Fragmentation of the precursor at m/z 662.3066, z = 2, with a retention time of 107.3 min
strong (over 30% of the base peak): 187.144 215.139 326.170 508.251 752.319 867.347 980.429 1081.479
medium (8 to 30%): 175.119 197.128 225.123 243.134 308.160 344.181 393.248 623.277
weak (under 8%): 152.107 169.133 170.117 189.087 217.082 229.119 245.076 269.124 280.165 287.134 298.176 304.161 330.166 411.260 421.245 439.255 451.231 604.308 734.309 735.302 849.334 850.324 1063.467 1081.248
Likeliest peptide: ELTIDEDGFER [firm]
Formula: C56H86N14O23
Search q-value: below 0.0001
From protein: Alanine--tRNA ligase (alaS, Q9I553)
Organism: Pseudomonas aeruginosa
Observed mass: 1322.599 Da
Annotation:
y1	175.119
y2	304.161
y3	451.231
y4	508.251
y5	623.277
y6	752.319
y7	867.347
y8	980.429
y9	1081.479
b2	243.134
b3	344.181
y2-NH3	287.134
y6-H2O	734.309
y7-H2O	849.334
y7-NH3	850.324
y9-H2O	1063.467
b2-H2O	225.123
b3-H2O	326.170
b4-H2O	439.255
a2	215.139
internal DE-CO	217.082
internal ID	229.119
internal DE	245.076
internal TID	330.166

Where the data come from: Origin (species): Pseudomonas aeruginosa PAO1. The sample: material: cells; medium: M9 minimal medium; time: 16 h (mid-log phase). Proteins were proteolysed with trypsin. Instrument for these spectra: Q Exactive.